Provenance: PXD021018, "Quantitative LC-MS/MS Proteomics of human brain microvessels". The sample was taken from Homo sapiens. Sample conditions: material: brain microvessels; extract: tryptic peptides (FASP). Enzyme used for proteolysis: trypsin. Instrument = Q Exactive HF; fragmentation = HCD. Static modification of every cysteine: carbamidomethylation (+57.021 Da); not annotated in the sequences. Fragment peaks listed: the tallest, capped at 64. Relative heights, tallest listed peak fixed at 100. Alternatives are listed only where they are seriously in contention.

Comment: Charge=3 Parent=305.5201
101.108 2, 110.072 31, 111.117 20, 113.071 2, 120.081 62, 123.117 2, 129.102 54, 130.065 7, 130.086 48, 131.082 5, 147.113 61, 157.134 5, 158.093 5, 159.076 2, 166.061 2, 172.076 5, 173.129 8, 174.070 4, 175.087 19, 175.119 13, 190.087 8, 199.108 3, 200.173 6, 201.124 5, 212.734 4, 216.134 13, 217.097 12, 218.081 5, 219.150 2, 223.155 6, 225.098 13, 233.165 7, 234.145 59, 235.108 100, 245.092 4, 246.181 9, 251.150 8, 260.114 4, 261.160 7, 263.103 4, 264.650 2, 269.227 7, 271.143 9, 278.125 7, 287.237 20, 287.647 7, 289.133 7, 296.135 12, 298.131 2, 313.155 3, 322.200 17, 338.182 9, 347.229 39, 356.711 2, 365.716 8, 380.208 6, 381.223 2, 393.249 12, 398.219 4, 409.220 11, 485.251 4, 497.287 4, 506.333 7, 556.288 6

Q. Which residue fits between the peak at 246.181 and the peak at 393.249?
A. Observed difference: 147.068. Matching residue: phenylalanine (F). Residue mass: 147.068.

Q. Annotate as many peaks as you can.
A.
mz,ion
147.113,y1
246.181,y2
393.249,y3
506.333,y4
322.200,y5++
365.716,y6++
409.220,b4
129.102,y1-H2O
130.086,y1-NH3
356.711,y6-H2O++
157.134,a2
381.223,a4
278.125,internal ASH-H2O
296.135,internal ASH
338.182,internal SHI
398.219,internal HIF
485.251,internal SHIF
497.287,internal HIFV
101.108,Imm-K
110.072,Imm-H
120.081,Imm-F

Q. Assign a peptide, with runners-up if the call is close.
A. LASHIFVK
Confidence in the match: 99%

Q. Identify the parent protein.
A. Tight junction protein 1 (TJP1, Q07157), residues 202 to 209.